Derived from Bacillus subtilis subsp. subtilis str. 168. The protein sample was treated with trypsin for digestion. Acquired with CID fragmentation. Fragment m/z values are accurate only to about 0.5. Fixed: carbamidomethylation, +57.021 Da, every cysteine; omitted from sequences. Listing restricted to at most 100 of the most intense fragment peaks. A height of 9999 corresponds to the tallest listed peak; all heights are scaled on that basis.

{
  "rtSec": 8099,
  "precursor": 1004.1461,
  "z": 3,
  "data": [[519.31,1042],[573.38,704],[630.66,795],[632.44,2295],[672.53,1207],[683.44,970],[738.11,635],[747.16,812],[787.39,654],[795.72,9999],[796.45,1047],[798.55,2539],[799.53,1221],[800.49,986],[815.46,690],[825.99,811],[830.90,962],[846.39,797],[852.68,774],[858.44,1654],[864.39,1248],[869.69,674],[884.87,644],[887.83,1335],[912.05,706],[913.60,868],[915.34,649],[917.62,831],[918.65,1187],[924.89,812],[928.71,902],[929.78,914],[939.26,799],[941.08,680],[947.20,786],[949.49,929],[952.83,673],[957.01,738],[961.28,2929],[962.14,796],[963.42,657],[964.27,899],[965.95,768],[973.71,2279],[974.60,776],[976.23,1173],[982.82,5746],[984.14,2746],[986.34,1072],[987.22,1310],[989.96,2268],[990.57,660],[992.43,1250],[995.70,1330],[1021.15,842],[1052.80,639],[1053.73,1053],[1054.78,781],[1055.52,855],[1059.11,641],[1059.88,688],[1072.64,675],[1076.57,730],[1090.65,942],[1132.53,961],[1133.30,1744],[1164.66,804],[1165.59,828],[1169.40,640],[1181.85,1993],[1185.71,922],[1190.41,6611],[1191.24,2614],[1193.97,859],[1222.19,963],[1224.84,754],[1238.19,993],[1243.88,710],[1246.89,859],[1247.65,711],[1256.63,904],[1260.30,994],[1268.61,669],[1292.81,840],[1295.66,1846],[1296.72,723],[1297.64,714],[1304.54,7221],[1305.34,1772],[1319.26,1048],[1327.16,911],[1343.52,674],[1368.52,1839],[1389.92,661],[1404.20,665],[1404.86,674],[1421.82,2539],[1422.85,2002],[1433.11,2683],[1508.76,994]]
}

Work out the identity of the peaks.
795.72 → b14(2+)
1304.54 → b23(2+)
1190.41 → b21(2+) or b10
961.28 → b17(2+)
1433.11 → b25(2+)
1421.82 → y12
632.44 → y5
1422.85 → y12 isotope
1368.52 → b24(2+)
858.44 → y7-H2O
887.83 → b16(2+)
519.31 → y4
683.44 → b6
1222.19 → y21(2+)
830.90 → b15(2+)
1132.53 → b20(2+)
1090.65 → y9
1246.89 → b22(2+)
1164.66 → y20(2+)
1076.57 → b9
1072.64 → y9-H2O
1404.86 → y12-NH3
738.11 → b13(2+)

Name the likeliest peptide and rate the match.
[Gln->pyro-Glu]-QNGERDFVFNRGADALFTLEDIDQEK
Probability: 99%

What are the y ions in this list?
y4, y5, y9, y12, y20 and y21.

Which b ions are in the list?
b6, b9, b13, b14, b15, b16, b17, b20, b22, b23, b24 and b25.

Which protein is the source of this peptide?
Uncharacterized sugar kinase YdjE (ydjE, O34768), residues 99 to 124.